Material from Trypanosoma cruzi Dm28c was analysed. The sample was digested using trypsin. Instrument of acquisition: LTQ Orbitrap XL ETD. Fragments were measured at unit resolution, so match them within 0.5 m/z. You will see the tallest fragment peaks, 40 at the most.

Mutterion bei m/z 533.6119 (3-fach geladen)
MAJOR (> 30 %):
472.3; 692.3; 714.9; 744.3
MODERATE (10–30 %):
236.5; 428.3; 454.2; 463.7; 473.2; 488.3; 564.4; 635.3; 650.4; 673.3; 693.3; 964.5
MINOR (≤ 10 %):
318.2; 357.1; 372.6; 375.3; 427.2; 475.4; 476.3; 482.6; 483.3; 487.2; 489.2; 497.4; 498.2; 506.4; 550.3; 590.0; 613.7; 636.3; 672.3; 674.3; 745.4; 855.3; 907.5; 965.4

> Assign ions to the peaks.
375.3 -> y(3); 472.3 -> y(4); 236.5 -> y(4)++; 635.3 -> y(5); 318.2 -> y(5)++; 692.3 -> y(6); 855.3 -> y(7); 428.3 -> y(7)++; 463.7 -> y(8)++; 650.4 -> y(11)++; 714.9 -> y(12)++; 673.3 -> b(6); 744.3 -> b(7); 372.6 -> b(7)++; 907.5 -> b(8); 964.5 -> b(9); 482.6 -> b(9)++; 564.4 -> b(10)++; 357.1 -> y(3)-H2O; 454.2 -> b(8)++ or y(4)-H2O; 473.2 -> y(4) isotope; 636.3 -> y(5) isotope; 693.3 -> y(6) isotope; 745.4 -> b(7) isotope; 965.4 -> b(9) isotope

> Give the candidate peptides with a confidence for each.
AVEPYIAYGYPSLR
P(correct): 99%